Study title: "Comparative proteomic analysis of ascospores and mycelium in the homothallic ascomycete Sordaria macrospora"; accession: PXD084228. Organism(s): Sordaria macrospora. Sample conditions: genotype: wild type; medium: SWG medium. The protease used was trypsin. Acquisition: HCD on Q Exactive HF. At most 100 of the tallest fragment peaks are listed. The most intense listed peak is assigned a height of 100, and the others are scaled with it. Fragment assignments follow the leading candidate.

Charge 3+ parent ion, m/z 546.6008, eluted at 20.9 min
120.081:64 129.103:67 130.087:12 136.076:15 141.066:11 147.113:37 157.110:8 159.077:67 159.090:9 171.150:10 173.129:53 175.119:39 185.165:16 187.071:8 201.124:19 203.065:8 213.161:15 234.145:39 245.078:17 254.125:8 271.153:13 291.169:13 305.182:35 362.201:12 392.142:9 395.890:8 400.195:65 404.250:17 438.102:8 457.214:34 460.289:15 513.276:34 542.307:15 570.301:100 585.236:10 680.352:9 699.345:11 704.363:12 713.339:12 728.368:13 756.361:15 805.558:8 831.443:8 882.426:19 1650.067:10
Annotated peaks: none made
Call: no confident match